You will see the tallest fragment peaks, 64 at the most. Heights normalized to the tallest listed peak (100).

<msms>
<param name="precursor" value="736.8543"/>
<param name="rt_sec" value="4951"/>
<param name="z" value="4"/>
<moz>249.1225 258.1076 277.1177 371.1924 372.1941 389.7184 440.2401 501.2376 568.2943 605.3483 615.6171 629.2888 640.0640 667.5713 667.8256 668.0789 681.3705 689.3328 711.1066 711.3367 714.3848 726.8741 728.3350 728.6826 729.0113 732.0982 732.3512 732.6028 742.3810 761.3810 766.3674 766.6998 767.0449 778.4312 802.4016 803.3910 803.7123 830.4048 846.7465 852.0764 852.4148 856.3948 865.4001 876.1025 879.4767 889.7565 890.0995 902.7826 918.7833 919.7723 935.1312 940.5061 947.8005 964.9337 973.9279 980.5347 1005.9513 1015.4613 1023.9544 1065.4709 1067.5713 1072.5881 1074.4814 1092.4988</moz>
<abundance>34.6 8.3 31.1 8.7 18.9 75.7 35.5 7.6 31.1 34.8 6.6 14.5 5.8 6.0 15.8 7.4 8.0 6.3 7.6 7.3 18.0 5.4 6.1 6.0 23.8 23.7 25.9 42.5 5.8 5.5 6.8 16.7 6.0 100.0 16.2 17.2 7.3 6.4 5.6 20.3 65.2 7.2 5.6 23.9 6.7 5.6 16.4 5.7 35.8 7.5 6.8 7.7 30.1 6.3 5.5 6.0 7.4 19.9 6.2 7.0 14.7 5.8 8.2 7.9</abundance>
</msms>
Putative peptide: EFLEQLPKDDHDDFFSTTPLQHQR picked at isotope +1 [fairly confident]
Modifications: none | Formula: C131H191N35O43 | Monoisotopic mass: 2942.3835 Da | Protein match: Mis18-binding protein 1 (MIS18BP1, Q6P0N0) | Residues: 976-999 | Observed mass: 2943.388 Da (M+1 peak)
Peak annotations: 249.1225 [a2]; 258.1076 [internal-EQ]; 277.1177 [b2]; 371.1924 [internal-LEQ]; 372.1941 [b3-H2O]; 389.7184 [y6++]; 440.2401 [y3]; 501.2376 [b4-H2O]; 568.2943 [y4]; 629.2888 [b5-H2O]; 667.5713 [y22++++]; 667.8256 [b11-H2O++]; 681.3705 [y5]; 728.6826 [y18+++]; 729.0113 [y18+++ isotope]; 732.0982 [p-H2O++++]; 732.3512 [p-NH3++++]; 732.6028 [p-NH3++++ isotope]; 742.3810 [b6-H2O]; 766.3674 [y19+++]; 766.6998 [y19+++ isotope]; 778.4312 [y6]; 852.0764 [y21+++]; 852.4148 [y21+++ isotope]; 856.3948 [b14-H2O++]; 865.4001 [b14++]; 879.4767 [y7]; 889.7565 [y22+++]; 973.9279 [b16-NH3++]; 980.5347 [y8]; 1023.9544 [b17-H2O++]; 1067.5713 [y9]; 1074.4814 [b18-H2O++]; 1092.4988 [y18++]

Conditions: This one is from Homo sapiens. Conditions of this sample: strain: U2OS; treatment: hydroxyurea; time: 2 h; extract: His10-SUMO-2 conjugate purification (denaturing). Protease: trypsin. Fragmentation mode: HCD.